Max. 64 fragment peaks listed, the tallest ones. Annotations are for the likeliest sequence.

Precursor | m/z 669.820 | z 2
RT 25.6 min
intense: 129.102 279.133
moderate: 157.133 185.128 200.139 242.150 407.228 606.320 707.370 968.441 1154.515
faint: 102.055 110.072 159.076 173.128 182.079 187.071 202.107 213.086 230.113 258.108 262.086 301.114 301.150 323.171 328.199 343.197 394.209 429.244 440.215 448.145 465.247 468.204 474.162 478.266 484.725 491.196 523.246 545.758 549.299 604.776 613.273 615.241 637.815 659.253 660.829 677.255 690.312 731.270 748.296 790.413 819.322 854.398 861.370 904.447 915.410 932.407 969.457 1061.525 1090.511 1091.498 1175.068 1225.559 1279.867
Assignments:
y2+: 279.133
a2+: 157.133
b2+: 185.128
y11+: 1154.515
y3+: 407.228
y6+: 606.320
y7+: 707.370
b3+: 242.150
y9+: 968.441
internal AK: 200.139
internal GE: 187.071
y8+: 854.398
internal TGAA: 301.150
y11-CH4SO+: 1090.511
y12+: 1225.559
internal GEN: 301.114
y9-CH4SO+: 904.447
y4+: 478.266
internal NM(ox): 262.086
b9+: 861.370
internal TG: 159.076
internal TGA: 230.113
precursor-CH4SO++: 637.815
b10+: 932.407
b5-NH3+: 468.204
internal AGE: 258.108
y12++: 613.273
imm. E: 102.055
b6-NH3+: 615.241
y9++: 484.725
internal GENM(ox): 448.145
y12-NH3++: 604.776
y1+: 182.079
precursor-H2O++: 660.829
y5+: 549.299
Best candidate: LAGENM(ox)TGAAKPY
Estimated probability: 99%
Monoisotopic mass: 1337.6286 Da; Share of listed intensity explained: 73%; Bond coverage: 12 of 12; Organism: Homo sapiens; Precursor neutral mass: 1337.625 Da; Order taken from the database: none

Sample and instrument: Sampled organism(s): Homo sapiens. Spectra were acquired by HCD fragmentation.